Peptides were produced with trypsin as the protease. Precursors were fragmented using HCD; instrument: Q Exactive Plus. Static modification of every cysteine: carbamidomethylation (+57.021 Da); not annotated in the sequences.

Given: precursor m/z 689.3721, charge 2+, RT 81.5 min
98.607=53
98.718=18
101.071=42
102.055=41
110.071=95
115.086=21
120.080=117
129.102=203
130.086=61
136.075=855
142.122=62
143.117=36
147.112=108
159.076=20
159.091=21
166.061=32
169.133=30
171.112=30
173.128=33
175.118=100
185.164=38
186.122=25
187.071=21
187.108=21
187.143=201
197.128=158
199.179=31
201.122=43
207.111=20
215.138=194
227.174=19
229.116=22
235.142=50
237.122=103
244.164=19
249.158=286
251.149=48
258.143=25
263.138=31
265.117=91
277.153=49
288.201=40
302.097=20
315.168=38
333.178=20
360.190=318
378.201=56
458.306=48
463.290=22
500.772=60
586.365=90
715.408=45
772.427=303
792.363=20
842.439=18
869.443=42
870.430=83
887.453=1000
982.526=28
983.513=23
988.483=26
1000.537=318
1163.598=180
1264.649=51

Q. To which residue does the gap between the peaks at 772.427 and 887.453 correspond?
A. The interval measures 115.026 and matches aspartate (D), residue mass 115.027.

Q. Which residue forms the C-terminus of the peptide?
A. Arginine (R).

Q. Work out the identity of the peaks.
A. 175.118 = y1; 288.201 = y2; 458.306 = y4; 586.365 = y5; 715.408 = y6; 772.427 = y7; 887.453 = y8; 1000.537 = y9; 500.772 = y9++; 1163.598 = y10; 1264.649 = y11; 215.138 = b2; 378.201 = b3; 869.443 = y8-H2O; 870.430 = y8-NH3; 982.526 = y9-H2O; 983.513 = y9-NH3; 197.128 = b2-H2O; 360.190 = b3-H2O; 187.143 = a2; 143.117 = internal-GI-CO; 159.076 = internal-GE-CO; 171.112 = internal-GI; 187.071 = internal-GE; 199.179 = internal-IL-CO; 201.122 = internal-ID-CO; 227.174 = internal-IL; 229.116 = internal-ID; 237.122 = internal-TY-CO; 249.158 = internal-YI-CO; 265.117 = internal-TY; 277.153 = internal-YI; 302.097 = internal-DGE; 101.071 = imm. Q; 102.055 = imm. E; 136.075 = imm. Y

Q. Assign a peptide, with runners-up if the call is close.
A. ITYIDGEQGILR
Chance of being right: 0.99
Other contenders: n/a

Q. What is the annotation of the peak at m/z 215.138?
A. The peak at m/z 215.138 is b2: the first 2 residues (IT), charge 1+.

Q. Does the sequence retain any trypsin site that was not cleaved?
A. Zero.